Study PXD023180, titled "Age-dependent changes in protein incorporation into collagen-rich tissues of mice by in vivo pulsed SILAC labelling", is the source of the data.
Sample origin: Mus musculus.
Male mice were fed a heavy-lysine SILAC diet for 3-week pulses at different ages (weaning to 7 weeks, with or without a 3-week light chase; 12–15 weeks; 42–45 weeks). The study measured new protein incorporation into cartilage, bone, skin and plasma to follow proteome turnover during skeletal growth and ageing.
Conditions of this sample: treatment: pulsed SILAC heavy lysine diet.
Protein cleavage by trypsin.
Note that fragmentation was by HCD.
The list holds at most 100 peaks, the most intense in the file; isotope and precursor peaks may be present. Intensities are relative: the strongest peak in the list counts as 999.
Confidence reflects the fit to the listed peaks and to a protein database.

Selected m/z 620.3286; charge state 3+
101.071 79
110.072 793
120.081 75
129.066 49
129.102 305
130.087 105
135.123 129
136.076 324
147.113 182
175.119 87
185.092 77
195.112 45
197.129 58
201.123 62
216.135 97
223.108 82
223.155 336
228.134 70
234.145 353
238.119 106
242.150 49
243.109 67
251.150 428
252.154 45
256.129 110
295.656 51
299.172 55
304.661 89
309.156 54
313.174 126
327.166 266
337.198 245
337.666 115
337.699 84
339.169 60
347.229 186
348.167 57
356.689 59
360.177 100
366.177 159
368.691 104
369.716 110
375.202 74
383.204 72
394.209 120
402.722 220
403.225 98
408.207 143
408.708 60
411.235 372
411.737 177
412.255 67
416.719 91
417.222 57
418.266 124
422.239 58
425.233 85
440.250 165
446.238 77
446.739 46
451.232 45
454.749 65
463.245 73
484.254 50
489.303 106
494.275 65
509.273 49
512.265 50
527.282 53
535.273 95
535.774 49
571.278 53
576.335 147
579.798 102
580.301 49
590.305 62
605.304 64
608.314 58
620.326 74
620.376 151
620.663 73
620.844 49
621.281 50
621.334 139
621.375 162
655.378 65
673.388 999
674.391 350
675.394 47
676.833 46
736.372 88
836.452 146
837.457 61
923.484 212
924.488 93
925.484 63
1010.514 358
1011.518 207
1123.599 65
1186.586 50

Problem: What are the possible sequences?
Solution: HLDKNQLSSYPSAALSK, 0.99

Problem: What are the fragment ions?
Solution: 101.071 imm Q, 110.072 imm H, 129.102 y1-H2O, 130.087 y1-NH3, 136.076 imm Y, 147.113 y1, 185.092 internal-PS, 201.123 y4-NH3 2+, 216.135 y2-H2O, 223.155 a2, 234.145 y2, 238.119 internal-PSA-H2O, 242.150 internal-QL, 243.109 internal-NQ, 251.150 b2, 252.154 b2 iso1, 256.129 internal-PSA, 295.656 b5-H2O 2+, 304.661 b5 2+, 327.166 internal-PSAA, 337.198 y7 2+, 337.699 y7 2+ iso1, 347.229 y3, 348.167 b3-H2O, 360.177 b6-NH3 2+, 366.177 b3, 368.691 b6 2+, 416.719 b7-NH3 2+, 417.222 b7-NH3 2+ iso1, 418.266 y4, 425.233 b7 2+, 440.250 internal-PSAAL, 489.303 y5, 494.275 b4, 512.265 b9 2+, 527.282 internal-PSAALS, 576.335 y6, 590.305 b5-H2O, 608.314 b5, 620.326 parent 3+, 620.663 parent 3+ iso1, 655.378 y7-H2O, 673.388 y7, 674.391 y7 iso1, 675.394 y7 iso2, 676.833 b12-H2O 2+, 736.372 b6, 836.452 y8, 837.457 y8 iso1, 923.484 y9, 924.488 y9 iso1, 925.484 y9 iso2, 1010.514 y10, 1011.518 y10 iso1, 1123.599 y11, 1186.586 b10

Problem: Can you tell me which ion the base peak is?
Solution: You are looking at y7 at m/z 673.388, which corresponds to the last 7 residues (PSAALSK), charge 1+.

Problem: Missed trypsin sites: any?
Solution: 1, after K4.

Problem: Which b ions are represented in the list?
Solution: b2, b3, b4, b5, b6, b7, b9 and b10.

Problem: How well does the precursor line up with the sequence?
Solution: Computed m/z 620.3268, giving +3.0 ppm error.